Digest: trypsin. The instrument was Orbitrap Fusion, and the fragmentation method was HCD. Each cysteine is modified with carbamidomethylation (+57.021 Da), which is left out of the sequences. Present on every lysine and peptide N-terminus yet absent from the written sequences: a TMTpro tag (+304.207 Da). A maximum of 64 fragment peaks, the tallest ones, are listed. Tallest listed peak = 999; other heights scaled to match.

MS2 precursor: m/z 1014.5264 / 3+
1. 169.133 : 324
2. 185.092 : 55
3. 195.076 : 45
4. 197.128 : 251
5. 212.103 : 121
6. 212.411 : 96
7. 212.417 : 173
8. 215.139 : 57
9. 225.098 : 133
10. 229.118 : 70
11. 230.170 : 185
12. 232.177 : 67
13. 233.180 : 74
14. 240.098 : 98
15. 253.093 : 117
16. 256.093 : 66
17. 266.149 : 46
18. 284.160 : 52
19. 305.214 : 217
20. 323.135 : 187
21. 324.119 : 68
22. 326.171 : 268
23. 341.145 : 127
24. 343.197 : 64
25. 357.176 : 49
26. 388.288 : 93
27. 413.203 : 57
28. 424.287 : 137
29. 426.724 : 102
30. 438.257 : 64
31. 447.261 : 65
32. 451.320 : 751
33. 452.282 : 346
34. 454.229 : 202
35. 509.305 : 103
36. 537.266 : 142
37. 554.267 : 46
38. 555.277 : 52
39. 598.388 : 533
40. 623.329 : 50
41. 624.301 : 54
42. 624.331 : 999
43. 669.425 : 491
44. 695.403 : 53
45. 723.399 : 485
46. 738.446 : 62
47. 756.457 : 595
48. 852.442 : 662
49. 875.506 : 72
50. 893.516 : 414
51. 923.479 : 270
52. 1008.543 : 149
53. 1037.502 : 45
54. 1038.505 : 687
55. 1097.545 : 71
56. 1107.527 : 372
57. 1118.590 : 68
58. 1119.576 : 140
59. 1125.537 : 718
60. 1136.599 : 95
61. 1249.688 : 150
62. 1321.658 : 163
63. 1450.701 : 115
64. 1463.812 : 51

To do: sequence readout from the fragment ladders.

The neutral mass of the precursor (m/z 1014.5264, 3+) is 3040.557 Da.

The y ladder begins at 19.018 (water plus a proton) and is read from the C-terminus:
y1 451.320: +432.302 = K(+304.21)
y2 598.388: +147.068 = F
y3 669.425: +71.037 = A
y4 756.457: +87.032 = S
y5 893.516: +137.059 = H
y6 1008.543: +115.027 = D
y7 1136.599: +128.056 = Q
y8 1249.688: +113.089 = L/I
y10 1463.812: +214.124 = a mass that would fit L/I + T
From the end of the y ladder to the whole peptide (MH+): 1577.75 = residues not identified by this step

b ions read from the N-terminal end; the starting point is a proton (1.007):
b1 452.282: +451.275 = F with the terminal +304.21
b2 509.305: +57.023 = G
b3 624.331: +115.026 = D
b4 723.399: +99.068 = V
b5 852.442: +129.043 = E
b6 923.479: +71.037 = A
b7 1038.505: +115.026 = D
b8 1125.537: +87.032 = S
b10 1321.658: +196.121 = a mass that would fit P + V
b11 1450.701: +129.043 = E

Joining the ladders at b 1450.701 and y 1463.812: 128.06 = Q

Together the steps give FGDVEADS<196.121>EQ<214.124>LQDHSAFK, with each open stretch written as its mass. Mass does not tell L from I, so L stands for either.

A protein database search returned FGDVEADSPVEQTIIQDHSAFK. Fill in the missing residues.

196.121 = PV (calculated 196.121)
214.124 = TI (calculated 214.132)
The whole peptide comes to 3040.564 Da, against 3040.557 measured.

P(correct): 99%
Fragment ions: 169.133 (int PV-CO); 185.092 (int SP); 197.128 (int PV); 215.139 (int TI); 225.098 (int HS); 229.118 (int VE); 253.093 (int DH); 266.149 (int SPV-H2O); 284.160 (int SPV); 305.214 (whole tag); 326.171 (int PVE); 343.197 (int QTI); 357.176 (int VEQ); 413.203 (int SPVE); 424.287 (a1); 438.257 (y5-H2O^2); 447.261 (y5^2); 451.320 (y1); 452.282 (b1); 454.229 (int PVEQ); 509.305 (b2); 555.277 (int PVEQT); 598.388 (y2); 624.331 (b3); 669.425 (y3); 695.403 (a4); 723.399 (b4); 738.446 (y4-H2O); 756.457 (y4); 852.442 (b5); 875.506 (y5-H2O); 893.516 (y5); 923.479 (b6); 1008.543 (y6); 1038.505 (b7); 1097.545 (a8); 1107.527 (b8-H2O); 1118.590 (y7-H2O); 1119.576 (y7-NH3); 1125.537 (b8); 1136.599 (y7); 1249.688 (y8); 1321.658 (b10); 1450.701 (b11); 1463.812 (y10)